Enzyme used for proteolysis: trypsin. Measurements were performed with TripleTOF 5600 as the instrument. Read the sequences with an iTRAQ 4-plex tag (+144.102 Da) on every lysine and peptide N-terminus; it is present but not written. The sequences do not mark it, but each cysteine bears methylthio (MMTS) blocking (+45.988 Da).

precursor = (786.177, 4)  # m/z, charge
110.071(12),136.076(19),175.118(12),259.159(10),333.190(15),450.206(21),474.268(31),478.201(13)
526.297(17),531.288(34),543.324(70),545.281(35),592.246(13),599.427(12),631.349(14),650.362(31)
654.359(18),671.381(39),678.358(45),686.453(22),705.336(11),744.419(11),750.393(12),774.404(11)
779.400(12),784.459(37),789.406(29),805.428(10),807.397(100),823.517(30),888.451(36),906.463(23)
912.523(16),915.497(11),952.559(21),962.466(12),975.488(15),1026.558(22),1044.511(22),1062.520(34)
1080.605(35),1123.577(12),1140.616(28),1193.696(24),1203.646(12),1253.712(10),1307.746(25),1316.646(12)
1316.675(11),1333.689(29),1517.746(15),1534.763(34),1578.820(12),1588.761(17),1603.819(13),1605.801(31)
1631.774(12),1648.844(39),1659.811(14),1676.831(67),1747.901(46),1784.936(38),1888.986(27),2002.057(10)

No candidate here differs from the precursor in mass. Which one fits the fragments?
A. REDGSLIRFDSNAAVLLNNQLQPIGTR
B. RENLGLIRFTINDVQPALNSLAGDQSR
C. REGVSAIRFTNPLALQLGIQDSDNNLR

Option A. Totals of matched b and y ions: 18 for A, 1 for B and 3 for C.

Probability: 0.99
Assignments:
y1: 175.12
y3: 333.19
y5-NH3: 526.30
y5: 543.32
b3: 545.28
y6-NH3: 654.36
y6: 671.38
y7: 784.46
b15 2+: 888.45
y8: 912.52
b7: 915.50
y9: 1026.56
y10-NH3: 1123.58
y10: 1140.62
y11: 1253.71
b10-NH3: 1316.68
b10: 1333.69
b12-NH3: 1517.75
b12: 1534.76
b13-NH3: 1588.76
b13: 1605.80
a14: 1648.84
b14-NH3: 1659.81
b14: 1676.83
b16: 1888.99
b17: 2002.06